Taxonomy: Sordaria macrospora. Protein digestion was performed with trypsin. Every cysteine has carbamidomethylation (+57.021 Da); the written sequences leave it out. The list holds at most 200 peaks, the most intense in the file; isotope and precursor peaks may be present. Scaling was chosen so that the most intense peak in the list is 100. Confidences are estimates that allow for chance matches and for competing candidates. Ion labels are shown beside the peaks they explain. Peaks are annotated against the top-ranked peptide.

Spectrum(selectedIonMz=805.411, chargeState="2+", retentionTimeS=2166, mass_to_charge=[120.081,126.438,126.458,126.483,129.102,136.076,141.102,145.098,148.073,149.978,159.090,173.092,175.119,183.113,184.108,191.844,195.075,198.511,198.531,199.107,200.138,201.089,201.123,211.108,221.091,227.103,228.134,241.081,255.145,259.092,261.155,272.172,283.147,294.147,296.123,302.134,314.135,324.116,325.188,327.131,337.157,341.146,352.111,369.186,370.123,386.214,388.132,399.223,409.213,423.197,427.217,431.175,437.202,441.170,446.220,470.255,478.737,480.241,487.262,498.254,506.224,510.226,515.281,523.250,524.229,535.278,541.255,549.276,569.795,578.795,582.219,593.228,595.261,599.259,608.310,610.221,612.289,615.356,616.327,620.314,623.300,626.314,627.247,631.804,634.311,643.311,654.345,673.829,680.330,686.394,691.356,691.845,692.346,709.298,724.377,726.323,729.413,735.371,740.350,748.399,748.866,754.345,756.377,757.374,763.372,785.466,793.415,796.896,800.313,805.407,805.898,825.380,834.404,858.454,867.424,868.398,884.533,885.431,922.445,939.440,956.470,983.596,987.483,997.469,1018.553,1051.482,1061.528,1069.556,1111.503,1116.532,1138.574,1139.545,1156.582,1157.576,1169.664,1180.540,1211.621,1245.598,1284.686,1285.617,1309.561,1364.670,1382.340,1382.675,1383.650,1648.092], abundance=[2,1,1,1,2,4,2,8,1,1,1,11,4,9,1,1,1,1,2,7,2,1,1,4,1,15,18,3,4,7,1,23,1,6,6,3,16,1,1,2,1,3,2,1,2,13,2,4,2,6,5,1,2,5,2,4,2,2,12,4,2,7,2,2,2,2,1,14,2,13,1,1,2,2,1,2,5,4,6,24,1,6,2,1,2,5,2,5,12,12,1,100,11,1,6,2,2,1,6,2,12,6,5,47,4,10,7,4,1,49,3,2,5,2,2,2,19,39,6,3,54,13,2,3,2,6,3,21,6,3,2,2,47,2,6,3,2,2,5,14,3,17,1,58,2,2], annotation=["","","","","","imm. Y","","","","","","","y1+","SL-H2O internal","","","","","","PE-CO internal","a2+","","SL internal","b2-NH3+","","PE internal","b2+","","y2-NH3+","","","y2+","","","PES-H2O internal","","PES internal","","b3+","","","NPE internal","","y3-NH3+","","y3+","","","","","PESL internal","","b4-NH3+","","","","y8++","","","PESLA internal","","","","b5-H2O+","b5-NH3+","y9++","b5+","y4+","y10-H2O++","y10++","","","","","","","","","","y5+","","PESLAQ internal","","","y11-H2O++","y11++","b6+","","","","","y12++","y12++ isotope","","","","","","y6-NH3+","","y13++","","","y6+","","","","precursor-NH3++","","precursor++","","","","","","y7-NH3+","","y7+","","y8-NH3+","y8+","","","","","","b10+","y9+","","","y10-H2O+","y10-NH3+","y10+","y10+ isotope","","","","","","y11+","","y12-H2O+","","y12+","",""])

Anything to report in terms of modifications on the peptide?
Negative.

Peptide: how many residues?
The peptide has 14 residues.

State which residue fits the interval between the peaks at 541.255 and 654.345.
The difference is 113.090, which corresponds to leucine or isoleucine (L/I), residue mass 113.084.

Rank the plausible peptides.
INPESLAQHAYNPR [0.99]
Likely co-fragmented peptide: TAEEEEELGLTDM[+15.9949]K, charge 2, m/z 805.86; its peaks: b2+ 173.09, y2+ 294.15, b3+ 302.13, b4+ 431.18, y6+ 680.33, y7+ 793.42, y10+ 1180.54